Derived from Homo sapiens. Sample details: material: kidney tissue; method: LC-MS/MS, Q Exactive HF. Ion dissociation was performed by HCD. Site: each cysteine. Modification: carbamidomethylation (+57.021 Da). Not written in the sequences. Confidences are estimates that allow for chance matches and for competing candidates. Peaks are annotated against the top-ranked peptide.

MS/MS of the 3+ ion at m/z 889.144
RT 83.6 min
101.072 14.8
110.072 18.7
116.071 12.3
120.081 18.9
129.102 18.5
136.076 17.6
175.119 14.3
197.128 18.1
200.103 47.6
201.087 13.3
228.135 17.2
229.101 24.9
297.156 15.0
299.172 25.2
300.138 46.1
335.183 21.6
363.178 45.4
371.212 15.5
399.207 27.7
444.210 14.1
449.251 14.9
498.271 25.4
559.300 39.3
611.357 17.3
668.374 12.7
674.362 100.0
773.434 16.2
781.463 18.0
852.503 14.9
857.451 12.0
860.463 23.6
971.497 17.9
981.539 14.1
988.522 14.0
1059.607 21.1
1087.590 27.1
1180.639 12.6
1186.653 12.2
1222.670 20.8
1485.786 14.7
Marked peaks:
116.071,y1 +P
449.251,y4 +HPV
674.362,y7 +PGA
773.434,y8 +V
860.463,y9 +S
988.522,y10 +Q
1087.590,y11 +V
1186.653,y12 +V
1485.786,y15 +PMA
200.103,b2 +AQ
299.172,b3 +V
498.271,b5 +QA
611.357,b6 +L
668.374,b7 +G
781.463,b8 +L
852.503,b9 +A
981.539,b10 +E
1180.639,b12 +AQ
197.128,y2-18
971.497,y10-17
201.087,int. AE
228.135,int. QV
229.101,int. PM
297.156,int. AQP
300.138,int. PMA
363.178,int. PGAH
399.207,int. PMAV
559.300,int. PGAHPV
101.072,imm(Q)
110.072,imm(H)
ID: AQVQALGLAEAQPMAVVQSVPGAHPVP (prob. 99%)
Modifications: none
Chemical formula: C118H193N33O35S
Intensity explained: 81%
Bonds covered: 17 of 26
Protein: Protein PML (PML, P29590)
Residues: 427-453
Residues whose order the peaks leave open: A1-Q2, Q4-A5, A11-Q12, P13-A15, P21-A23, H24-V26